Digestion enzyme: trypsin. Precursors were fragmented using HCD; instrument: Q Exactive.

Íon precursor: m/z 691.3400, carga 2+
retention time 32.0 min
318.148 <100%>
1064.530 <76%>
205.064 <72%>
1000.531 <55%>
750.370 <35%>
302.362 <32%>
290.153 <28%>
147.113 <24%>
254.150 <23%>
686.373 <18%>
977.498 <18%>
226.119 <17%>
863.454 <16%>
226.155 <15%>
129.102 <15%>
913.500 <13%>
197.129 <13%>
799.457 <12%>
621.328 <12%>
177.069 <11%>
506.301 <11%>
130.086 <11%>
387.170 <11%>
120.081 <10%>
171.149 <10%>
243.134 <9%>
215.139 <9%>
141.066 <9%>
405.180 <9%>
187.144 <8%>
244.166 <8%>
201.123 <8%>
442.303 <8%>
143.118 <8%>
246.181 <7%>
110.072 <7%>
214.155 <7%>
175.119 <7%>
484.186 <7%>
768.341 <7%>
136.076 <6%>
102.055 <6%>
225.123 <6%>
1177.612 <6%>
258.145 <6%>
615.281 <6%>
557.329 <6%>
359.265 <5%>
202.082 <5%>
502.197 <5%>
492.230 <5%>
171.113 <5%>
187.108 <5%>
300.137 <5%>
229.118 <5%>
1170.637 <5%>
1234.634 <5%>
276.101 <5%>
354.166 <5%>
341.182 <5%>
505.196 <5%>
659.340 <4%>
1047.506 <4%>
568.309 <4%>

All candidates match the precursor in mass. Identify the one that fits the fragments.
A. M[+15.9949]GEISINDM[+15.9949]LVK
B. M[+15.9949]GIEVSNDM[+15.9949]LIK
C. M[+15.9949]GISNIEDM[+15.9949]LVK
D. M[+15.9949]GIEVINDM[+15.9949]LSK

M[+15.9949]GISNIEDM[+15.9949]LVK (C).

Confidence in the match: 99%
Peak identities:
318.148: b(3)
1064.530: y(9)
205.064: b(2)
1000.531: y(9)-CH4SO
750.370: y(6)
290.153: a(3)
147.113: y(1)
254.150: b(3)-CH4SO
686.373: y(6)-CH4SO
977.498: y(8)
863.454: y(7)
129.102: y(1)-H2O
913.500: y(8)-CH4SO
799.457: y(7)-CH4SO
621.328: y(5)
177.069: a(2)
506.301: y(4)
130.086: y(1)-NH3
387.170: b(4)-H2O
243.134: internal IE
215.139: internal IE-CO
141.066: b(2)-CH4SO
405.180: b(4)
201.123: internal IS
442.303: y(4)-CH4SO
143.118: internal GI-CO
246.181: y(2)
102.055: immonium E
225.123: internal IE-H2O
1177.612: y(10)
258.145: internal GIS
615.281: b(6)-NH3
557.329: y(5)-CH4SO
359.265: y(3)
202.082: internal SN
502.197: b(5)-NH3
171.113: internal GI
300.137: b(3)-H2O
1170.637: y(11)-CH4SO
1234.634: y(11)
341.182: b(4)-CH4SO
505.196: internal IEDM[+15.9949]
659.340: precursor-CH4SO²⁺
1047.506: y(9)-NH3
568.309: b(6)-CH4SO